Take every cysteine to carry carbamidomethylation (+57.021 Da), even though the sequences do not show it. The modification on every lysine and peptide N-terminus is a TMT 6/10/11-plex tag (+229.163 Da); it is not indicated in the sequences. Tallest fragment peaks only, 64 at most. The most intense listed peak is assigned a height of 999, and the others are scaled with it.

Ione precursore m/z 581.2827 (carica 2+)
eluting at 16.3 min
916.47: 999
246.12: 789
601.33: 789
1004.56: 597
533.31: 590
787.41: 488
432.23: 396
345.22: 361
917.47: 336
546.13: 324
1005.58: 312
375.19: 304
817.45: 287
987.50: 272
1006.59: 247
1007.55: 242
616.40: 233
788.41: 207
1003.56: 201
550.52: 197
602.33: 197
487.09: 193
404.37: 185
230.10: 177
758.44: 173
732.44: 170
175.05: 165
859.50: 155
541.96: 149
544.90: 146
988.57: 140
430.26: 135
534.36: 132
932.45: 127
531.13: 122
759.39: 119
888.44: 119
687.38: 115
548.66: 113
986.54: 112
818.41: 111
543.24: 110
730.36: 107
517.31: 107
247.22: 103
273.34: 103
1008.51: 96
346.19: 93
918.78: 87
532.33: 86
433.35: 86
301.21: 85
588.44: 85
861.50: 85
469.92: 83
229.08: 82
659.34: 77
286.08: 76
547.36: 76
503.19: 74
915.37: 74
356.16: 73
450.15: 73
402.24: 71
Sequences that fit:
#1 DSEPEEAR: 99%
Modified residues: only the fixed ones; Explained intensity: 52%; Bonds covered: 6 of 7; Organism: Pelagomonas calceolata
Assigned peaks: 175.05 [y1], 246.12 [y2], 375.19 [y3], 601.33 [y5], 301.21 [y5 2+], 730.36 [y6], 817.45 [y7], 345.22 [b1], 432.23 [b2], 787.41 [b5], 916.47 [b6], 987.50 [b7], 543.24 [b3-H2O], 533.31 [a3], 888.44 [a6], 433.35 [b2 iso1], 602.33 [y5 iso1], 788.41 [b5 iso1], 818.41 [y7 iso1], 917.47 [b6 iso1], 988.57 [b7 iso1]

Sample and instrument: The sample originates from Pelagomonas calceolata. The sample: strain: CCMP1756; material: cells; medium: Aquil synthetic seawater; mixed conditions: iron replete, deplete and resupply at high and low light, day and night, plus pooled reference; fraction: 3. Proteins were proteolysed with trypsin. These are CID spectra acquired on LTQ Orbitrap Velos. Low-resolution MS/MS; allow 0.5 m/z on fragment masses.